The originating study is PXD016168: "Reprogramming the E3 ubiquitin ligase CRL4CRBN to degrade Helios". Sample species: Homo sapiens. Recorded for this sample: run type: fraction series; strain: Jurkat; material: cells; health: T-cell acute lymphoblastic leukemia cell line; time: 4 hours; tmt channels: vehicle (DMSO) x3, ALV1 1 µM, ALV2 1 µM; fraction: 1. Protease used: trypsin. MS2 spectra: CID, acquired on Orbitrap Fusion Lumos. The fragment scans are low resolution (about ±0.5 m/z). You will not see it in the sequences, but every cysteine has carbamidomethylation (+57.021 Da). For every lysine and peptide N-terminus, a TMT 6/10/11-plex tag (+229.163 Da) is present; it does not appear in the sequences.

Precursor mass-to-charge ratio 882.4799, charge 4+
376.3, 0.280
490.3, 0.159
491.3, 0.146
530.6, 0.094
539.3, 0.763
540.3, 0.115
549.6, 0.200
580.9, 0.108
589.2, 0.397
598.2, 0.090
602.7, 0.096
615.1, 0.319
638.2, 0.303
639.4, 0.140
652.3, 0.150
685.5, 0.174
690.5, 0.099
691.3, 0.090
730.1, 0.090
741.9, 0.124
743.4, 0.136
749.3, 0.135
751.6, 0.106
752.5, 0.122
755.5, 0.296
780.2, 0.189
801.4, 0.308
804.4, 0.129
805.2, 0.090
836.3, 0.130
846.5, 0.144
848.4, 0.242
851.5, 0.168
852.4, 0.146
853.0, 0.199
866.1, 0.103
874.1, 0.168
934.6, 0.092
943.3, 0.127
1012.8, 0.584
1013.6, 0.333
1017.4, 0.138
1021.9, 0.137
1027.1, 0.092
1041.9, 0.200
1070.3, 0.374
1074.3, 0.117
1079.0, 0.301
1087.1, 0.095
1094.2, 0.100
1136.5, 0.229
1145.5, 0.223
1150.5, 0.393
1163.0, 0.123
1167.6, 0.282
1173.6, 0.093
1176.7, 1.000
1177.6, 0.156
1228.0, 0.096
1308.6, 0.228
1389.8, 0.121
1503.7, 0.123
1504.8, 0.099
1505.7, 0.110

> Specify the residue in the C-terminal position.
K, that is, lysine.

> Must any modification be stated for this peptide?
No modifications to list.

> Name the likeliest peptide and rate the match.
VLLSICSLLCDPNPDDPLVPDIAQIYK
Estimated confidence: 99%

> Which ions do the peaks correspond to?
{"y1 +K": 376.3, "y2 +Y": 539.3, "y3 +I": 652.3, "y5 +AQ": 851.5, "y8 +PDI": 1176.7, "y8++": 589.2, "y9++ +V": 638.2, "y16++": 1012.8, "y18++ +CD": 1150.5, "b5": 755.5, "b9++": 615.1, "b11 +CD": 1503.7, "y12++ or b12++": 801.4, "y17++ or b17++": 1070.3, "y2 13C": 540.3, "y8 13C": 1177.6, "b11 13C": 1504.8}